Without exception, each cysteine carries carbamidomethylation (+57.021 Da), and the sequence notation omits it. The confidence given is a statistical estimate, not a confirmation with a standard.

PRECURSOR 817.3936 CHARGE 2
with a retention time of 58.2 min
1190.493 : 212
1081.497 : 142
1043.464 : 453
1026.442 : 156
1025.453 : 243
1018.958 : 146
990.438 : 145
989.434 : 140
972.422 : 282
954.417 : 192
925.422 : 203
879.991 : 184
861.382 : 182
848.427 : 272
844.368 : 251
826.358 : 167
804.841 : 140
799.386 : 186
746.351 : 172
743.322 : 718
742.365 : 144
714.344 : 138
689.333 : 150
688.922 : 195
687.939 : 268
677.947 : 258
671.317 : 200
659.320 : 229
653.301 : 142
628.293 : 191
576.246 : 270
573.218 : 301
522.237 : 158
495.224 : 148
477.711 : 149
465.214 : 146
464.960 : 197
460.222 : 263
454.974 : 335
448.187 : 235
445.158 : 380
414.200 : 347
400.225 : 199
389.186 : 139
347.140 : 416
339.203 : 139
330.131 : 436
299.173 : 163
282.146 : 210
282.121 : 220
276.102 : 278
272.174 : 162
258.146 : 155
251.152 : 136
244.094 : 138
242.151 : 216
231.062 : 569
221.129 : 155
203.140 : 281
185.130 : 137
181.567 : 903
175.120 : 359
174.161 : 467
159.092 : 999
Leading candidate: DDVDQK[+42.0106]TQAM[+15.9949]QLAL
Chance of being right: 99%
Lower-ranked matches: -
Modifications: acetylation on K6 and oxidation on M10 | Molecular formula: C67H112N18O27S | Precursor error: +3.8 ppm | Share of listed intensity explained: 40% | Backbone bonds with an ion: 10 of 13 | Organism: Saccharomyces cerevisiae | Precursor neutral mass: 1632.773 Da | Residues the ladder does not order: Q11-L12, A13-L14
Identified fragments: b6 743.322, b2 231.062, b9 1043.464, b3 330.131, internal-QAM[+15.9949] 347.140, b4 445.158, internal-DQK[+42.0106] 414.200, b5 573.218, b8 972.422, y2 203.140, internal-AM[+15.9949]QL 460.222, b7 844.368, b9-H2O 1025.453, internal-TQAM[+15.9949] 448.187, b10 1190.493, b8-H2O 954.417, b7-H2O 826.358, b9²⁺ 522.237, b9-NH3 1026.442, b8-H2O²⁺ 477.711, internal-M[+15.9949]QL 389.186, y2-H2O 185.130

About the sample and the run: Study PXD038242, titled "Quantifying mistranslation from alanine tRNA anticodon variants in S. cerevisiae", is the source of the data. Origin (species): Saccharomyces cerevisiae. Sample details: material: cells; medium: medium lacking leucine and uracil. Proteolysis was carried out with trypsin. Instrument = Orbitrap Eclipse; fragmentation = HCD.